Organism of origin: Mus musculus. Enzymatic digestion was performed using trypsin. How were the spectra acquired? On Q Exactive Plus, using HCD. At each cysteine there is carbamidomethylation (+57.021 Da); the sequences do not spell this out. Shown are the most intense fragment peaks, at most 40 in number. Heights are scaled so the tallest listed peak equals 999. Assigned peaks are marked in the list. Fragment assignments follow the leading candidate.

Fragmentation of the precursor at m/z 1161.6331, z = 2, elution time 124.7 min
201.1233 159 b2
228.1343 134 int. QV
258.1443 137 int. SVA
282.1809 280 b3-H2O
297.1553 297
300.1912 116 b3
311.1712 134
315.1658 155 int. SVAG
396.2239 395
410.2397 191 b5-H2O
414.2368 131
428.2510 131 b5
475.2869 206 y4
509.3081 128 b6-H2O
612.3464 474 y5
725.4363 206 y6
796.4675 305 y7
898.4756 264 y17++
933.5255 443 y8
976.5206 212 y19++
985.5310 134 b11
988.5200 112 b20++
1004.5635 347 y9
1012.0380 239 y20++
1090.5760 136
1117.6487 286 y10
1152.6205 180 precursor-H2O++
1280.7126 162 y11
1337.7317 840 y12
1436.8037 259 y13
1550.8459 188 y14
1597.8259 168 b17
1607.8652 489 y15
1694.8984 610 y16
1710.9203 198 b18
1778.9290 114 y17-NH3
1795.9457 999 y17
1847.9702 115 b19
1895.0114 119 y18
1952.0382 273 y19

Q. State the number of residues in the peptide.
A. A total of 23 residues.

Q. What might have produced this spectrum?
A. ISVAGVTSGNVGYLAHAIHQVTK
Confidence: very high

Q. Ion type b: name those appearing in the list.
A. b2, b3, b5, b11, b17, b18, b19 and b20.